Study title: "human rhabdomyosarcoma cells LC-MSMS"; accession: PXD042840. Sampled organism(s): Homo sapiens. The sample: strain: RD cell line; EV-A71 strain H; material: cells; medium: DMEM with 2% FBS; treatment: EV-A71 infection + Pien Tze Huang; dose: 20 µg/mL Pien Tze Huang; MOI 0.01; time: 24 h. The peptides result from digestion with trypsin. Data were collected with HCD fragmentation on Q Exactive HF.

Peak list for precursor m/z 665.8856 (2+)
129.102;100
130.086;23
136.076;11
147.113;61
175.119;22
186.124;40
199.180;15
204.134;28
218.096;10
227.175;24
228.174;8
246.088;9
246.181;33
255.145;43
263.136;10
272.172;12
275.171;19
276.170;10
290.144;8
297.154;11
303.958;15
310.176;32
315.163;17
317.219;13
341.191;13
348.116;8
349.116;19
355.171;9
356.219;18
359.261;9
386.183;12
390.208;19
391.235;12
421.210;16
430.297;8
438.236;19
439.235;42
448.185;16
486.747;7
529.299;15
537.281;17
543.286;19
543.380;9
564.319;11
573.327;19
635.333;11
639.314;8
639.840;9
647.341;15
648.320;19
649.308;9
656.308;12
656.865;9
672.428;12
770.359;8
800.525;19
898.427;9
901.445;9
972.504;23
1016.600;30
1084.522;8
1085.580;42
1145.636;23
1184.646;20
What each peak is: {"y1-H2O": 129.102, "y1": 147.113, "b10": 1085.580, "b2": 186.124, "y2": 246.181, "y9": 1016.600, "y10": 1145.636, "y1-NH3": 130.086, "b9": 972.504, "b11": 1184.646, "y10^2+": 573.327, "b10^2+": 543.286, "y7": 800.525, "b3": 315.163, "y6": 672.428, "b7-NH3^2+": 386.183, "y10-H2O^2+": 564.319, "b3-H2O": 297.154, "y5": 543.380, "precursor-H2O^2+": 656.865, "b8": 901.445, "y3": 359.261, "b7-H2O": 770.359, "y4": 430.297, "b9^2+": 486.747}
ID: GKESEKELALVK, probability 99%
Modifications: none
Monoisotopic mass: 1329.7504 Da
Error: +4.7 ppm
Bonds covered: 9 of 11
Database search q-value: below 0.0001
From protein: Cation-dependent mannose-6-phosphate receptor (M6PR, P20645)
Residues: 39-50
Neutral mass: 1329.757 Da